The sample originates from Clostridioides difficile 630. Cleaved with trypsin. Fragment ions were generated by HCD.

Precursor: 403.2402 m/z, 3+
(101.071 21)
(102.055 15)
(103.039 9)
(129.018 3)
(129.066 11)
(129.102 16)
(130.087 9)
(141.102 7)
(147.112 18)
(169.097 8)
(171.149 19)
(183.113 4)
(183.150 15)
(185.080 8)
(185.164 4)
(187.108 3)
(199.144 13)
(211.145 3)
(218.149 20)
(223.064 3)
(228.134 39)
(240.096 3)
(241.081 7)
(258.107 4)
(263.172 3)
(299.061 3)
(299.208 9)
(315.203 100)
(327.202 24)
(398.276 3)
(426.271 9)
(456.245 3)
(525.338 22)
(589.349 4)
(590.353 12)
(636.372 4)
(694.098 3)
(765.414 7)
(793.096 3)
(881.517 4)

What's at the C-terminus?
K, that is, lysine.

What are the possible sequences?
{"GAVVVQEPIPAK": "99%"}

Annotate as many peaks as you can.
315.203 [y3], 228.134 [b3], 327.202 [b4], 525.338 [y5], 101.071 [a2], 218.149 [y2], 171.149 [VV-CO internal], 147.112 [y1], 129.102 [y1-H2O], 102.055 [imm E], 183.150 [PI-CO internal], 199.144 [VV internal], 129.066 [b2], 130.087 [y1-NH3], 426.271 [b5], 299.208 [a4], 169.097 [PA internal], 141.102 [PA-CO internal], 765.414 [y7-NH3], 636.372 [y6-H2O], 258.107 [QE internal], 881.517 [y8], 263.172 [y5²⁺], 456.245 [VVQE internal], 398.276 [a5], 211.145 [PI internal], 240.096 [QE-H2O internal]

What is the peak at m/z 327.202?
The peak at m/z 327.202 is the ion b4, which here means the first 4 residues (GAVV), charge 1+.